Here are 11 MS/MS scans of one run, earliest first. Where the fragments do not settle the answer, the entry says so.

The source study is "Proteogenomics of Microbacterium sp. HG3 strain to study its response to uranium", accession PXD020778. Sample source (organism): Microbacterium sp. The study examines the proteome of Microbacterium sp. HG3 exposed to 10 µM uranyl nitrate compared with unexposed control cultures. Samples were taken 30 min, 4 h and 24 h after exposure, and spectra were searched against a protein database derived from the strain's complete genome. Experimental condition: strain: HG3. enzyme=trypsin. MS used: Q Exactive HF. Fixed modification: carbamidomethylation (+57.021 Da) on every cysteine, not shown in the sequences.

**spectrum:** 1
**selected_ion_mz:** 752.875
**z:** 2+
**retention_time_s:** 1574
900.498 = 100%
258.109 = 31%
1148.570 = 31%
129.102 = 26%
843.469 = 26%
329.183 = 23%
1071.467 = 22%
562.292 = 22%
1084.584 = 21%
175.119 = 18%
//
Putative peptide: AEGVTM(ox)GPLASTAQR
Est. probability: 90%
Stretches of unproven order: A1-G3, T5-M6, P8-A10, S11-Q14
Fragment assignments: 175.12 y1; 258.11 b3; 562.29 y5; 843.47 y8; 900.50 y9; 1148.57 y11

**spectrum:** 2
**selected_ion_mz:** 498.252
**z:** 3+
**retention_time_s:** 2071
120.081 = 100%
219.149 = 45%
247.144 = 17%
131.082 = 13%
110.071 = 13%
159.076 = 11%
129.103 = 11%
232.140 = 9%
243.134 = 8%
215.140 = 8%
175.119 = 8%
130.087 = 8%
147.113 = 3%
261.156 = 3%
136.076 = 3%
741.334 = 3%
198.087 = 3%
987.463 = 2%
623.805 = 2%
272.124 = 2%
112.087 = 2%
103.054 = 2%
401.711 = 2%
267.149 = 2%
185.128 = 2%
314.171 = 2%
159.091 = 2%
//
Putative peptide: FVIESDDGEIRGR
Est. probability: 90%
Stretches of unproven order: F1-V2, I3-D6, D7-R11
Fragment assignments: 112.09 Imm-R-17; 120.08 Imm-F; 175.12 y1; 215.14 internal IE-28; 219.15 a2; 232.14 y2; 243.13 internal IE; 247.14 b2; 401.71 y7^2+; 623.81 y11^2+

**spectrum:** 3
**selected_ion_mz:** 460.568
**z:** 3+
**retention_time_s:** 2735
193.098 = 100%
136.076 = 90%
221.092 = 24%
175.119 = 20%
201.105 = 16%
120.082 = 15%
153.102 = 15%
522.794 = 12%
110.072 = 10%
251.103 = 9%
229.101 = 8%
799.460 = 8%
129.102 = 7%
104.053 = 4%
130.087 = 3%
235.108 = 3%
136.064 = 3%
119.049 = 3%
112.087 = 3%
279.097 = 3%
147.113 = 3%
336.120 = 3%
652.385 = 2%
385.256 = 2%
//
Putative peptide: GYDPMFGARPLR
Est. probability: 90%
Stretches of unproven order: G1-Y2, P4-R9, P10-L11
Fragment assignments: 104.05 Imm-M; 112.09 Imm-R-17; 120.08 Imm-F; 136.08 Imm-Y; 175.12 y1; 193.10 a2; 201.11 internal PM-28; 221.09 b2; 229.10 internal PM; 251.10 internal YD-28; 279.10 internal YD; 336.12 b3; 385.26 y3; 522.79 y9^2+; 652.39 y6-17; 799.46 y7-17

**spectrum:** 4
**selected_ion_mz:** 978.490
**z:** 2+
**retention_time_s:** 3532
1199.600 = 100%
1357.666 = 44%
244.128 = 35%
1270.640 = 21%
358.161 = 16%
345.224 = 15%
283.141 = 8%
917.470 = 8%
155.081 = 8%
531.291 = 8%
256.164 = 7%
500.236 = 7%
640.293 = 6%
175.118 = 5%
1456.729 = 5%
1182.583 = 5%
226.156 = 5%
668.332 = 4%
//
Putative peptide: AALEDVSAPNAGLTDADAVR
Est. probability: 90%
Stretches of unproven order: A1-L3, E4-D5, P9-A11, G12-D15, A16-D17, A18-V19
Fragment assignments: 175.12 y1; 256.16 b3; 283.14 internal APN; 345.22 y3; 358.16 internal LED; 500.24 b5; 531.29 y5; 668.33 b7-18; 917.47 y9; 1182.58 y12-17; 1199.60 y12; 1270.64 y13; 1357.67 y14; 1456.73 y15

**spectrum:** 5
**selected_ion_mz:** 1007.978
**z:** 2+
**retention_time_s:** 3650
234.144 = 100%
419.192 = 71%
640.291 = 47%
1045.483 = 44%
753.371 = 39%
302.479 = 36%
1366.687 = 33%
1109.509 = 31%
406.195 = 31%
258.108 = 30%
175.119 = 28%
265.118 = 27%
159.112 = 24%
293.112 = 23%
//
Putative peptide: YEGAEVDGDKVVLSFGDSK
Est. probability: 90%
Stretches of unproven order: Y1-E2, G3-V6, D7-V12, S14-F15, G16-D17, S18-K19
Fragment assignments: 234.14 y2; 258.11 internal EGA; 265.12 a2; 293.11 b2; 406.20 y4; 640.29 y6; 753.37 y7; 1366.69 y13

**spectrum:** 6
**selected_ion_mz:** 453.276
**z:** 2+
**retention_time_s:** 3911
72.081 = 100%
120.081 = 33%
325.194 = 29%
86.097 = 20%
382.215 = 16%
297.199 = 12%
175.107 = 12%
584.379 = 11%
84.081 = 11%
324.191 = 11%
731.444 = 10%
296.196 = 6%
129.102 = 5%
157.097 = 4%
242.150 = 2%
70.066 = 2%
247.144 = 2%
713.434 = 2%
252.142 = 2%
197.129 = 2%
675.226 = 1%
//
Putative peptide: KTLAGLFVG
Est. probability: 90%
Stretches of unproven order: K1-L6, V8-G9
Fragment assignments: 72.08 Imm-V; 84.08 Imm-K-17; 86.10 Imm-L/I; 120.08 Imm-F; 157.10 y2-18; 175.11 y2; 242.15 internal LAG; 247.14 internal FV; 584.38 b6; 713.43 b7-18; 731.44 b7

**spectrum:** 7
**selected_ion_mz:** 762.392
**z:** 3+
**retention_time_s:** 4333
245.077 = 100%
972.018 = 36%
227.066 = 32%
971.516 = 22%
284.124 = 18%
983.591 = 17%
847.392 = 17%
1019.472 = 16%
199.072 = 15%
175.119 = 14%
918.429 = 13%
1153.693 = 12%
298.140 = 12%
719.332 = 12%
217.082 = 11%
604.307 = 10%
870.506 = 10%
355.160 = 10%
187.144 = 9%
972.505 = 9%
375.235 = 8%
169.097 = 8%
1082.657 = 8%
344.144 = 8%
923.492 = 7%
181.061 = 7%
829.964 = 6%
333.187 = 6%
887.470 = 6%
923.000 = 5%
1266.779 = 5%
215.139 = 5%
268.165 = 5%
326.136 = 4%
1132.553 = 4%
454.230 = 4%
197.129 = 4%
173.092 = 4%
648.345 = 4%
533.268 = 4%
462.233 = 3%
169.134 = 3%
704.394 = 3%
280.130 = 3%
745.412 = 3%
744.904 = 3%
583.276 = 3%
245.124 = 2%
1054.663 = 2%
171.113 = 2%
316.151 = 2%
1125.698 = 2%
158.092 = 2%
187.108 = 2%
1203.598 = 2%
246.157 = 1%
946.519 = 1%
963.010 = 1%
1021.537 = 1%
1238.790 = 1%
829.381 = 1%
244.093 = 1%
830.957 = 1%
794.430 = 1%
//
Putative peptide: EDVPADAVEKEREIVTEISR
Est. probability: 99%
Source protein: Translation elongation factor Ts (tsf, A0ACD4B1G6)
Stretches of unproven order: E1-D2, P4-A5, A7-V8, E9-R12, E13-I14, V15-E17, I18-S19
Fragment assignments: 158.09 y1-17; 169.10 internal PA; 169.13 internal VP-28; 171.11 internal AV; 175.12 y1; 197.13 internal VP; 217.08 a2; 227.07 b2-18; 245.08 b2; 245.12 y2-17; 268.17 internal VPA; 284.12 internal PAD; 316.15 a3; 326.14 b3-18; 344.14 b3; 355.16 internal PADA; 375.24 y3; 454.23 internal PADAV; 583.28 b11-18^2+; 704.39 y6; 744.90 y12^2+; 745.41 y12^2+ isotope; 829.96 y14^2+; 887.47 y15^2+; 946.52 y8; 963.01 y17-17^2+; 971.52 y17^2+; 972.02 y17^2+ isotope

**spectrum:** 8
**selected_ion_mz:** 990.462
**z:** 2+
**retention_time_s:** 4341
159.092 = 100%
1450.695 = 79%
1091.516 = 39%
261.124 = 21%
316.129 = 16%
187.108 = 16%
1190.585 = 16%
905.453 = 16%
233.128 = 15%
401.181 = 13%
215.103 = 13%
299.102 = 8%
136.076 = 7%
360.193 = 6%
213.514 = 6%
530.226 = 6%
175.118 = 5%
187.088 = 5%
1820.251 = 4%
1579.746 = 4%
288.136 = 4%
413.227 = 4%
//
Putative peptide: DVWEPYVGESIEYTHR
Est. probability: 99%
Stretches of unproven order: D1-V2, P5-Y6, G8-E9, S10-Y13, T14-H15
Fragment assignments: 136.08 Imm-Y; 159.09 Imm-W; 175.12 y1; 187.11 a2; 215.10 b2; 233.13 internal PY-28; 261.12 internal PY; 288.14 internal WE-28; 316.13 internal WE; 360.19 internal PYV; 401.18 b3; 413.23 y3; 530.23 b4; 905.45 y7; 1091.52 y9; 1190.59 y10; 1450.70 y12; 1579.75 y13

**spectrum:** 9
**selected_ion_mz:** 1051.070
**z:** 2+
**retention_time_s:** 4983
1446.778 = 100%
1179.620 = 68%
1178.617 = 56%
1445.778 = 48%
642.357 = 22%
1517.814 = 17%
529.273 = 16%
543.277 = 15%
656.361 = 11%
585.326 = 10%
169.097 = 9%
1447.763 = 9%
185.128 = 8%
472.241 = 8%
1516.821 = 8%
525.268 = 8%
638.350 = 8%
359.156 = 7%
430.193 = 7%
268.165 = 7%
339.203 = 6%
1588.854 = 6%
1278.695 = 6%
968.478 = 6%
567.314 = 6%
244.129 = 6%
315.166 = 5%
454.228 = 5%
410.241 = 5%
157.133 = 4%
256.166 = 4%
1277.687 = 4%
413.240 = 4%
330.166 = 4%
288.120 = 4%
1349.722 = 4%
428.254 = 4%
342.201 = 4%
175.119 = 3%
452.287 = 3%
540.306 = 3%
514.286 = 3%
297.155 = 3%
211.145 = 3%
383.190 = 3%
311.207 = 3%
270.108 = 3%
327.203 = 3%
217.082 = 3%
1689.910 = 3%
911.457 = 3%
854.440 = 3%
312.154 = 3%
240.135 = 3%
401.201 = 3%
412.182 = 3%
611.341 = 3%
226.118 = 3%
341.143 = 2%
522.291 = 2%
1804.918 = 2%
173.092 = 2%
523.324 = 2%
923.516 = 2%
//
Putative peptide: ALLDTAAPAVPLGGPDLPQER
Est. probability: 99%
Stretches of unproven order: A1-L2, L3-D4, P8-A9, P11-L12, P15-D16, P18-E20
Fragment assignments: 157.13 a2; 175.12 y1; 185.13 b2; 226.12 internal TAA-18; 240.14 internal AAP; 244.13 internal TAA; 268.17 internal PAV; 270.11 internal GPD; 288.12 internal DTA; 312.15 internal LDT-18; 330.17 internal LDT; 339.20 internal LPQ; 342.20 internal LLD; 359.16 internal DTAA; 383.19 internal GPDL; 401.20 internal LDTA; 413.24 b4; 454.23 internal DLPQ; 514.29 b5; 529.27 y4; 567.31 b6-18; 585.33 b6; 638.35 b7-18; 642.36 y5; 656.36 b7; 854.44 y7; 911.46 y8; 923.52 b10; 968.48 y9; 1178.62 y11; 1179.62 y11 isotope; 1277.69 y12; 1278.70 y12 isotope; 1445.78 y14; 1516.82 y15

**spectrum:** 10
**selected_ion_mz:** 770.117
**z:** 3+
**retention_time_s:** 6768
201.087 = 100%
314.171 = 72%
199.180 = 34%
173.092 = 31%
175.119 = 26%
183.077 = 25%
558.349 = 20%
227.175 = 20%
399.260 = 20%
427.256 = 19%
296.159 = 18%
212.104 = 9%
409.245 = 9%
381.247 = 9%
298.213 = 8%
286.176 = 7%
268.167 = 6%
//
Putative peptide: EALILQTALILGSIGAADQVRR
Est. probability: 60%
Fragment assignments: 173.09 a2; 175.12 y1; 183.08 b2-18; 199.18 internal LI-28; 201.09 b2; 227.18 internal LI; 286.18 a3; 296.16 b3-18; 298.21 internal ALI; 314.17 b3; 399.26 a4; 409.25 b4-18; 427.26 b4; 558.35 y4

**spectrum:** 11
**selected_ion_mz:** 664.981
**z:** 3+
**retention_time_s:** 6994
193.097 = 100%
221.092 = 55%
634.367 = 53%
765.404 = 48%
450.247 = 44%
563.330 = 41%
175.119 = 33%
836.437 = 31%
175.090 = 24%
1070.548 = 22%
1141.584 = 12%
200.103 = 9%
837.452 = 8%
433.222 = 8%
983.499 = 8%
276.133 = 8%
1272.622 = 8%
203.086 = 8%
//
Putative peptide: GYVSDAQMASFAMAIFQR
Est. probability: 99%
Stretches of unproven order: G1-Y2, V3-Q7, S10-F11, F16-Q17
Fragment assignments: 175.09 internal MA-28; 175.12 y1; 193.10 a2; 200.10 internal AQ; 203.09 internal MA; 221.09 b2; 276.13 internal FQ; 433.22 y3-17; 450.25 y3; 563.33 y4; 634.37 y5; 765.40 y6; 836.44 y7; 1070.55 y9; 1141.58 y10; 1272.62 y11